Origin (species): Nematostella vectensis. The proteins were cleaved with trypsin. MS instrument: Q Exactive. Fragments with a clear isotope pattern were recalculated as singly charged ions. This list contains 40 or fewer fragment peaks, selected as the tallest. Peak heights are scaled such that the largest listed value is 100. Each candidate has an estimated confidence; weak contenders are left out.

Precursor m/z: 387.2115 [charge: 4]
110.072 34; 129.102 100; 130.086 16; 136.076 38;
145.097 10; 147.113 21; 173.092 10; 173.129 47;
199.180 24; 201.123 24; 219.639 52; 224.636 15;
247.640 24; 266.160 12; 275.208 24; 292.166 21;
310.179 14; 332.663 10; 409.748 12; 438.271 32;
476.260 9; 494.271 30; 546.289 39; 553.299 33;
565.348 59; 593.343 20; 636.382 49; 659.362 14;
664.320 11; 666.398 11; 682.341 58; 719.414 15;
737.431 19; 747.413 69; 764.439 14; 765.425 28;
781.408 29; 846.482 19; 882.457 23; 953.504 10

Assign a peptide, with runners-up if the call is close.
1. HKLDVATVEDYKK 0.99

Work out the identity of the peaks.
110.072 → H immonium
129.102 → y1-H2O
130.086 → y1-NH3
136.076 → Y immonium
145.097 → internal-AT-CO
147.113 → y1
173.092 → internal-AT
173.129 → internal-TV-CO
201.123 → internal-TV
219.639 → y3(2+)
247.640 → b4(2+)
266.160 → b2
275.208 → y2
292.166 → internal-YK
438.271 → y3
476.260 → b4-H2O
494.271 → b4
553.299 → y4
565.348 → a5
593.343 → b5
682.341 → y5
737.431 → a7
747.413 → b7-H2O
765.425 → b7
781.408 → y6
846.482 → b8-H2O
882.457 → y7

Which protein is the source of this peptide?
T-complex protein 1 subunit epsilon (NEMVEDRAFT_v1g233945, A7RGP0), residues 270 to 282; it is shared, with other genes numbering 1.

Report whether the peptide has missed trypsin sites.
The peptide has 2, after K2 and K12.

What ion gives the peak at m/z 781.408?
The ion observed at m/z 781.408 is y6. It represents the last 6 residues (VEDYKK), charge 1+.

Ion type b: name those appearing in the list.
b2, b4, b5 and b7.